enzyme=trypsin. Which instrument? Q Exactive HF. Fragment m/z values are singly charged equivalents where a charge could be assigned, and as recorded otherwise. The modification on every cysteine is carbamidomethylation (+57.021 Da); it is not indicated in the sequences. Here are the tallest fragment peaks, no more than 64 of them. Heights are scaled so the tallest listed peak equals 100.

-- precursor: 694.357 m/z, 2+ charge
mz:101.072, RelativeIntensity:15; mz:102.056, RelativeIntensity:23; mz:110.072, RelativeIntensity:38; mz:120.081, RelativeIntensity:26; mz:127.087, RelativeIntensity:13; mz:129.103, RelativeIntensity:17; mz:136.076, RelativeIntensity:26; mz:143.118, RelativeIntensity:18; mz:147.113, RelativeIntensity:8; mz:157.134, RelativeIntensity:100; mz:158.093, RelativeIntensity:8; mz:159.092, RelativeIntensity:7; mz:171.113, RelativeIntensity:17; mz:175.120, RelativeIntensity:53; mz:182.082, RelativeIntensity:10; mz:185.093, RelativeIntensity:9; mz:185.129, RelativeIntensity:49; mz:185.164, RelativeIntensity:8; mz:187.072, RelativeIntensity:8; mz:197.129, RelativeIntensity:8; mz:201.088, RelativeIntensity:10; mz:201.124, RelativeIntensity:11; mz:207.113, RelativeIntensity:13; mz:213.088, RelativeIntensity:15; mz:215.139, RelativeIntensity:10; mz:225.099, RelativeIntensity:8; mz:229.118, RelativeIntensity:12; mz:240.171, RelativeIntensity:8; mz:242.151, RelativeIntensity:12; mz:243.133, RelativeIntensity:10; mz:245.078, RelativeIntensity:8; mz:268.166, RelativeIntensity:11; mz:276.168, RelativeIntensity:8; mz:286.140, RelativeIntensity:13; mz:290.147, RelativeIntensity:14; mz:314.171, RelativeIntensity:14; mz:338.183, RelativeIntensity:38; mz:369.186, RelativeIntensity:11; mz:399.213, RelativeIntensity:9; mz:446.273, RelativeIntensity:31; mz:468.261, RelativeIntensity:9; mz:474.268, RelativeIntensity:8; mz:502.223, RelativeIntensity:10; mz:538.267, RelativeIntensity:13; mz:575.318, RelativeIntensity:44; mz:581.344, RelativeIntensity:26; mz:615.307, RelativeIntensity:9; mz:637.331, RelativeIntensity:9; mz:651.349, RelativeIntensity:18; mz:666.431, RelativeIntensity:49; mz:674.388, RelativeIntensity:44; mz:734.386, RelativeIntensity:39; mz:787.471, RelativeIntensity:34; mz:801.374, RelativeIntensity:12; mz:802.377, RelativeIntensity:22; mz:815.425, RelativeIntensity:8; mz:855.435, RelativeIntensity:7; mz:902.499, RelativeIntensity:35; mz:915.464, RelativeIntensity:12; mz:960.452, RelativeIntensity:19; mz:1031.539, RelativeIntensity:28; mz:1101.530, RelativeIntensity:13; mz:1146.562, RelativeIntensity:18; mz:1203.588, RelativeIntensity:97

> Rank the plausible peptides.
ALGDEDLVEGITR [almost certain, 99%]

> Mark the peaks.
102.06  imm E
143.12  internal-LG-CO
157.13  a2
158.09  y1-NH3
171.11  internal-LG
175.12  y1
185.13  b2
187.07  internal-EG
197.13  internal-IT-H2O
201.12  internal-DL-CO
215.14  internal-IT
229.12  internal-DL
242.15  b3
245.08  internal-DE
276.17  y2
286.14  internal-LGD
446.27  y4
575.32  y5
674.39  y6
787.47  y7
902.50  y8
1031.54  y9
1146.56  y10
1203.59  y11

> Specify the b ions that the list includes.
b2 and b3.